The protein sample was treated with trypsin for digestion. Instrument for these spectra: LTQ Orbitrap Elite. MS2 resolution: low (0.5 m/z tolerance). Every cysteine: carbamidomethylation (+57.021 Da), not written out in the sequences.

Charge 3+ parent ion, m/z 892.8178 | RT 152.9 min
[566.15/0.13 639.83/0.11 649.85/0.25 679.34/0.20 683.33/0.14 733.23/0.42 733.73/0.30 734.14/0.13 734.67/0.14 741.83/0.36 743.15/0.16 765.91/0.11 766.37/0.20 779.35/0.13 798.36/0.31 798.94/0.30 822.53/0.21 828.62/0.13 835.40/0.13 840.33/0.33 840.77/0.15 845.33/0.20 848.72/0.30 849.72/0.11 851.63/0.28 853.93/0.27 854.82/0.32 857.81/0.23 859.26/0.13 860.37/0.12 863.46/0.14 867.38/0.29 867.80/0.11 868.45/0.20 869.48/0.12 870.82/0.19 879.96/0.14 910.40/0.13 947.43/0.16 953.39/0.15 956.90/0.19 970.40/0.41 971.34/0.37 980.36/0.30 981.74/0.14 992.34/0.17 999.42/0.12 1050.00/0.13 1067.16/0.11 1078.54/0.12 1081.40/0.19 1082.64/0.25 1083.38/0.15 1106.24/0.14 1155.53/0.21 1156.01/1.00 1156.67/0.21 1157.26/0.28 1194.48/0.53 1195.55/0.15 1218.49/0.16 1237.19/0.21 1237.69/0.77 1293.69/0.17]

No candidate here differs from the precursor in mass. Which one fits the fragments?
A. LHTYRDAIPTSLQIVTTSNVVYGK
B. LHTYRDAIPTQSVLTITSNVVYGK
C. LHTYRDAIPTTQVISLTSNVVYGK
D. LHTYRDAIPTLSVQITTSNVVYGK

B, which is LHTYRDAIPTQSVLTITSNVVYGK. How many b and y ions match? 14 for A, 19 for B, 15 for C and 16 for D.

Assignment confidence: 99%
Ions assigned: y6 (679.34); y7 (766.37); y8 (867.38); y9 (980.36); y11 (1194.48); y12 (1293.69); y16++ (853.93); y17++ (910.40); b8 (970.40); b13++ (741.83); b14++ (798.36); b18++ (999.42); b20++ (1106.24); b21++ (1156.01); b22++ (1237.19); b8-NH3 (953.39); y10 or y20++ (1081.40); y11 M+1 (1195.55)